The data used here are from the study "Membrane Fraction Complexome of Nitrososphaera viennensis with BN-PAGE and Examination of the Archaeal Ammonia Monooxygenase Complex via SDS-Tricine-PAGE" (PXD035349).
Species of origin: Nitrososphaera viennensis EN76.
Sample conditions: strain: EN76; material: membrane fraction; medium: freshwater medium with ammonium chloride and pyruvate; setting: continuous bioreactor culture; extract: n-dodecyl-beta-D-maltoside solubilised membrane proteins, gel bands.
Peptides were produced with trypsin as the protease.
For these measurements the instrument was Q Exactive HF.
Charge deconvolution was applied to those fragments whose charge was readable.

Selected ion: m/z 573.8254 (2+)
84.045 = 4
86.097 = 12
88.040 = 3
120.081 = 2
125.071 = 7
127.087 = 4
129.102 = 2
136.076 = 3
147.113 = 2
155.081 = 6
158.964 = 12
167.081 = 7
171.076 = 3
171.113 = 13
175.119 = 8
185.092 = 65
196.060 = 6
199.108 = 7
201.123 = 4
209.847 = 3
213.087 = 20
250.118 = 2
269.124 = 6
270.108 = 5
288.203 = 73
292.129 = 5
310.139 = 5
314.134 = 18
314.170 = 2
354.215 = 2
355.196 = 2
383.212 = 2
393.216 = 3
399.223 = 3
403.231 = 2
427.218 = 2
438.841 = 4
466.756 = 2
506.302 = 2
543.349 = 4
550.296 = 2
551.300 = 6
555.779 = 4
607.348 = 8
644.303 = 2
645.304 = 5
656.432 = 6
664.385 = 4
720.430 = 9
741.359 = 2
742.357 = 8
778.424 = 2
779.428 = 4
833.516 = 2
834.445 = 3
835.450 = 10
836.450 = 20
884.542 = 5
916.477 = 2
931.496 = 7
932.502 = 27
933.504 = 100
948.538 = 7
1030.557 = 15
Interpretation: [+26.0157]-TADILTLM[+15.9949]VK
Confidence in the match: low
Runners-up: n/a
Explained peaks:
147.113 → y1+
393.216 → y3+
506.302 → y4+
607.348 → y5+
720.430 → y6+
833.516 → y7+
948.538 → y8+
199.108 → b2+
314.134 → b3+
427.218 → b4+
129.102 → y1-H2O+
543.349 → y5-CH4SO+
656.432 → y6-CH4SO+
884.542 → y8-CH4SO+
171.113 → a2+
399.223 → a4+
86.097 → Imm-L/I
88.040 → Imm-D